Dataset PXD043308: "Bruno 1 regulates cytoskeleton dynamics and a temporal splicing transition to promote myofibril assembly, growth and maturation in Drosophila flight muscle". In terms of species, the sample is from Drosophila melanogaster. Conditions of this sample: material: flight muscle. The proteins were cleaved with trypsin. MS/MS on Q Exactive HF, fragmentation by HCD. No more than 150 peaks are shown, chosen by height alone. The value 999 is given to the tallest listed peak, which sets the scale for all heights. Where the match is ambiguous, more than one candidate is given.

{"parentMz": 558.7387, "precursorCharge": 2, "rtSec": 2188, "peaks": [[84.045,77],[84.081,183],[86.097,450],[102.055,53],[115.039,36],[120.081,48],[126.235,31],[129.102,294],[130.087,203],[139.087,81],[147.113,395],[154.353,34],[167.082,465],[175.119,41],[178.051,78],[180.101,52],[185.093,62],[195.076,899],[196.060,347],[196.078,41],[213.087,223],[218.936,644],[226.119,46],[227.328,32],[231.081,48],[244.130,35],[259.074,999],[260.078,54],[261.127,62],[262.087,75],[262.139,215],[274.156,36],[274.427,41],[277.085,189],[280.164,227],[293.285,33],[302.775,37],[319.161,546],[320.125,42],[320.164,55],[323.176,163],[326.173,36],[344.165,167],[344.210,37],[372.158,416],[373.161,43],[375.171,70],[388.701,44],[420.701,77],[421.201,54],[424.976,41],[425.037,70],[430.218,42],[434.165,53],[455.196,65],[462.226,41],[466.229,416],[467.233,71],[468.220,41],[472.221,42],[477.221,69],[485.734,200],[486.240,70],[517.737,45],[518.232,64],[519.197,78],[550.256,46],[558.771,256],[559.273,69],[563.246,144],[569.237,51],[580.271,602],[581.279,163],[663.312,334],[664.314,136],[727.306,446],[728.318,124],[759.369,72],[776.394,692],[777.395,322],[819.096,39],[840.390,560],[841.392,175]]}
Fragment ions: 84.05 -> Imm-E-18; 84.08 -> Imm-K-17; 86.10 -> Imm-L/I; 102.06 -> a1; 120.08 -> Imm-F; 129.10 -> y1-18; 130.09 -> y1-17; 147.11 -> y1; 213.09 -> b2-64; 244.13 -> y2-18; 259.07 -> b2-18; 260.08 -> b2-18 iso1; 261.13 -> int. M(+15.99)L; 262.09 -> int. M(+15.99)N; 262.14 -> y2; 277.09 -> b2; 319.16 -> y3; 320.13 -> int. FGD; 320.16 -> y3 iso1; 326.17 -> b3-64; 372.16 -> b3-18; 373.16 -> b3-18 iso1; 375.17 -> int. LM(+15.99)N; 388.70 -> y7-64(2+); 420.70 -> y7(2+); 421.20 -> y7(2+) iso1; 434.17 -> int. NFGD; 466.23 -> y4; 467.23 -> y4 iso1; 519.20 -> b4-18; 563.25 -> y5-17; 580.27 -> y5; 581.28 -> y5 iso1; 663.31 -> y6-64; 664.31 -> y6-64 iso1; 727.31 -> y6; 776.39 -> y7-64; 777.40 -> y7-64 iso1; 840.39 -> y7; 841.39 -> y7 iso1
Top hit: EM(+15.99)LM(+15.99)NFGDK (high)
Error: +0.1 ppm
Cleavages seen: 7 of 8
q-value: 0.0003
Order not fixed by the main ion series: E1-M2